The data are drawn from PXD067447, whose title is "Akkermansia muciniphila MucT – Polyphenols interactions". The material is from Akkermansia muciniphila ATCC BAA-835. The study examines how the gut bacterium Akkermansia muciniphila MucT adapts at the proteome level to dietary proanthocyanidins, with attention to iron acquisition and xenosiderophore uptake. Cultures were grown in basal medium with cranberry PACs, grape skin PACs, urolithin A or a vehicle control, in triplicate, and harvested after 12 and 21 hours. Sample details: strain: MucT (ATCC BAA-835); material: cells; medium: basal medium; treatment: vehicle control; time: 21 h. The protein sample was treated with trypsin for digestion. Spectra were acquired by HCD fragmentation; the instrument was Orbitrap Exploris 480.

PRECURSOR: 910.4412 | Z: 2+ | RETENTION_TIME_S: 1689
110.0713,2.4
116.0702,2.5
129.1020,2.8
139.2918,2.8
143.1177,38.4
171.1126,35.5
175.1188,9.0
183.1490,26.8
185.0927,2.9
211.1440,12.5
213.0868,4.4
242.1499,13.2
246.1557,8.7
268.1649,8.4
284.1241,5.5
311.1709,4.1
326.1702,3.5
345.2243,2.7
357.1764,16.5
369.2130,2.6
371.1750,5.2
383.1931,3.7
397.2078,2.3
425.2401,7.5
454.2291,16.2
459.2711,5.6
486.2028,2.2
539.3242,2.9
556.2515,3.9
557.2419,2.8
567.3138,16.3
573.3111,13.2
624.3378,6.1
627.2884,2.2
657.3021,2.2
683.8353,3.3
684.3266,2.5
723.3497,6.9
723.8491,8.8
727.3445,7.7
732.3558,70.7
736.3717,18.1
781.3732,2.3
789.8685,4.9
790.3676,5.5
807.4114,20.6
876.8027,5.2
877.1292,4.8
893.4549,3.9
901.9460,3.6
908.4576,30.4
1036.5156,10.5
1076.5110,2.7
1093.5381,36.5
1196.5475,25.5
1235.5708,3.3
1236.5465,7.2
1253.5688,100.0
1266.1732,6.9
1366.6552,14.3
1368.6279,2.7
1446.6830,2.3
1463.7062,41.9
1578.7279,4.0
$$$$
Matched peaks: 143.1177 [a2]; 171.1126 [b2]; 175.1188 [y1]; 183.1490 [int(PI-CO)]; 185.0927 [int(DP-CO)]; 211.1440 [int(PI)]; 213.0868 [int(DP)]; 242.1499 [b3]; 246.1557 [y2]; 268.1649 [int(PIG)]; 284.1241 [int(ADP)]; 326.1702 [int(DPI)]; 345.2243 [y3]; 357.1764 [b4]; 371.1750 [int(PIGC)]; 383.1931 [int(DPIG)]; 397.2078 [int(IADP)]; 454.2291 [b5]; 459.2711 [y4]; 556.2515 [int(PIGCGQ)]; 567.3138 [b6]; 573.3111 [y5]; 624.3378 [b7]; 627.2884 [y12^2+]; 683.8353 [y13^2+]; 723.3497 [y14-H2O^2+]; 723.8491 [y14-NH3^2+]; 727.3445 [b8]; 732.3558 [y14^2+]; 736.3717 [y6]; 789.8685 [y15^2+]; 790.3676 [y15^2+ 13C]; 807.4114 [y7]; 908.4576 [y8]; 1036.5156 [y9]; 1076.5110 [y10-NH3]; 1093.5381 [y10]; 1196.5475 [y11]; 1236.5465 [y12-NH3]; 1253.5688 [y12]; 1366.6552 [y13]; 1446.6830 [y14-NH3]; 1463.7062 [y14]; 1578.7279 [y15]
Likeliest peptide: GIADPIGCGQTAYNNVAR
Posterior probability: 0.99
Formula: C76H122N24O26S; Monoisotopic mass: 1818.8683 Da; Precursor error: -0.2 ppm; Matched intensity: 91%; Bond coverage: 16 of 17; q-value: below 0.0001; Protein's organism: Akkermansia muciniphila; Measured neutral mass: 1818.868 Da; Order taken from the database: G1-I2